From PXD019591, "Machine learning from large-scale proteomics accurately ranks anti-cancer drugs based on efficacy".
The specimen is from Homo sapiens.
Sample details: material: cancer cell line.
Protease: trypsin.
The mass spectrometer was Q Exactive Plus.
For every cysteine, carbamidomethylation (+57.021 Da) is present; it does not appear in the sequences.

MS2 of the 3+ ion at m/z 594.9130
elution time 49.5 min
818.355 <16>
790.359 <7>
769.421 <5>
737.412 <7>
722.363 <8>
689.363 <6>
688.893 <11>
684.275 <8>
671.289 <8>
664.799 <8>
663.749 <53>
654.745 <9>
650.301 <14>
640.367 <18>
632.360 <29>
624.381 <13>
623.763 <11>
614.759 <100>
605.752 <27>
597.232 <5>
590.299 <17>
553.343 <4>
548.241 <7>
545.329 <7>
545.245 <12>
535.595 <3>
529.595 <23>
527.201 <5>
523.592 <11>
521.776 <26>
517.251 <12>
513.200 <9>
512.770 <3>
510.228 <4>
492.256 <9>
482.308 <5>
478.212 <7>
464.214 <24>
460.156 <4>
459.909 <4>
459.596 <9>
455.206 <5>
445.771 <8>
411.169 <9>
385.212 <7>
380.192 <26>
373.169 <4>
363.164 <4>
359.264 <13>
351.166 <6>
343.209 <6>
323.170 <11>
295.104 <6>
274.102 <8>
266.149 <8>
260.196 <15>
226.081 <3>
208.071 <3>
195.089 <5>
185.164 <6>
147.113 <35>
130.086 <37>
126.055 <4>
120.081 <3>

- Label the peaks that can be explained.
  147.113 = y1 +K, 260.196 = y2 +L, 359.264 = y3 +V, 545.329 = y5 +AD, 632.360 = y6 +S, 769.421 = y7 +H, 385.212 = y7^2, 226.081 = b2 +(-17.03)-QN, 130.086 = y1-NH3, 590.299 = y11-H3PO4^2, 208.071 = b2-H2O, 295.104 = b3-H3PO4, 545.245 = b5-H3PO4, 527.201 = b9-H3PO4^2, 663.749 = b12-H3PO4^2, 274.102 = int SAD, 373.169 = int SADV, 120.081 = immonium F

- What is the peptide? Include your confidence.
  (-17.03)-QNS(+79.97)LHGS(+79.97)FHSADVLK, 99%

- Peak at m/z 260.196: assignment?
  What appears at m/z 260.196 is y2, namely the last 2 residues (LK), charge 1+.